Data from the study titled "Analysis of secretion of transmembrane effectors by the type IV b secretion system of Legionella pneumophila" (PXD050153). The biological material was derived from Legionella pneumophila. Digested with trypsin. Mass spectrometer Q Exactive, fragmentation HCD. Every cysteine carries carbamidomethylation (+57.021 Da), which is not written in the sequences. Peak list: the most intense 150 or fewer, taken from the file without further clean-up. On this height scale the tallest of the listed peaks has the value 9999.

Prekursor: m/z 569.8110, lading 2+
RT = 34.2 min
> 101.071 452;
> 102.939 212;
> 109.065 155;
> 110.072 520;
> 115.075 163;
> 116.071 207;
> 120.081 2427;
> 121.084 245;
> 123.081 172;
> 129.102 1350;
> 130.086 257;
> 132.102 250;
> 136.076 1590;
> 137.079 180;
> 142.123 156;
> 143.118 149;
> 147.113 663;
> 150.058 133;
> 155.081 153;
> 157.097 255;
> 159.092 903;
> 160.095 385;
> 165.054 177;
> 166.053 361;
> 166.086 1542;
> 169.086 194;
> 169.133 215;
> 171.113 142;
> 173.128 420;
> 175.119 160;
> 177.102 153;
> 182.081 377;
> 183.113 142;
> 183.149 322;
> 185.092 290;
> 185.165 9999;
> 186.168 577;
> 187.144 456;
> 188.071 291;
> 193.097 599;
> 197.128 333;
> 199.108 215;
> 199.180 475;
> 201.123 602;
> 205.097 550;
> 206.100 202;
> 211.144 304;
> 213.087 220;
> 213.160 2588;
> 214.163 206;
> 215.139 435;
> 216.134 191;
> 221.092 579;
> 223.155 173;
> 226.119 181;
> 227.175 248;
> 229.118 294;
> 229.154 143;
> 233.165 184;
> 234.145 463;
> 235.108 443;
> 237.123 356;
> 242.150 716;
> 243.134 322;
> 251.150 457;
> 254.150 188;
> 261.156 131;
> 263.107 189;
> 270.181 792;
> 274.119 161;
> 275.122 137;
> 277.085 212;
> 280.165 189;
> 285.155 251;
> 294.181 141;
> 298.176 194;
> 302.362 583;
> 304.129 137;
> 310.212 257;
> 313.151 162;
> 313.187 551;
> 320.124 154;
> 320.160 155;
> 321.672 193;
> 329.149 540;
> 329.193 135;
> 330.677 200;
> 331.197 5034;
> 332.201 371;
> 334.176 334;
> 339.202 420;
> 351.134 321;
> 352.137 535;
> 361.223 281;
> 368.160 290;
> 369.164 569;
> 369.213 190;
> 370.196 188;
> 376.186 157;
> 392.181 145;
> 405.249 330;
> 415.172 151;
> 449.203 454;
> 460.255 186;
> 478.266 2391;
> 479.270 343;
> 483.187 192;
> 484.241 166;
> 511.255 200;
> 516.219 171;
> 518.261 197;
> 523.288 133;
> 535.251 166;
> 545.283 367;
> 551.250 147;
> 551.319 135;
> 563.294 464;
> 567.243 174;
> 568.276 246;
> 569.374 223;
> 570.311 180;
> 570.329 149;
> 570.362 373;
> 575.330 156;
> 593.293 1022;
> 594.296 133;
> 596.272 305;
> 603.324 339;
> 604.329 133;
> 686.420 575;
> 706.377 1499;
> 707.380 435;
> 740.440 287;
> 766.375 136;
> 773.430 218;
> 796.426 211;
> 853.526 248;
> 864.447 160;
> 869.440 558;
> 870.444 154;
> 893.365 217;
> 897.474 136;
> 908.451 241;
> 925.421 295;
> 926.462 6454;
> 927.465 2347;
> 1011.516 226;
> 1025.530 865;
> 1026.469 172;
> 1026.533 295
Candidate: LVGYLDFPSK
Confidence in the match: 99%
Modified residues: none
Elemental formula: C55H83N11O15
Explained intensity: 62%
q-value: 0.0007
Source protein: Adenosine monophosphate-protein hydrolase SidD (sidD, Q5ZSQ2)
Protein positions: 424-433
Organism: Legionella pneumophila
Peak identities: y1 at 147.11 | y2 at 234.15 | y3 at 331.20 | y4 at 478.27 | y5 at 593.29 | y6 at 706.38 | y7 at 869.44 | y8 at 926.46 | y9 at 1025.53 | b2 at 213.16 | b3 at 270.18 | y1-18 at 129.10 | y1-17 at 130.09 | y2-18 at 216.13 | y3-18 at 313.19 | y4-18 at 460.26 | y8-18 at 908.45 | a2 at 185.17 | internal VG at 157.10 | internal PS at 185.09 | internal GY-28 at 193.10 | internal LD-28 at 201.12 | internal GY at 221.09 | internal LD at 229.12 | internal VGY at 320.16 | internal GYL at 334.18 | internal LDF at 376.19 | internal YLD at 392.18 | internal GYLD at 449.20 | imm(F) at 120.08 | imm(Y) at 136.08 | imm(F) 13C at 121.08 | imm(Y) 13C at 137.08 | a2 13C at 186.17 | b2 13C at 214.16 | y3 13C at 332.20 | y4 13C at 479.27 | y5 13C at 594.30 | y6 13C at 707.38 | y7 13C at 870.44 | y8 13C at 927.47 | y9 13C at 1026.53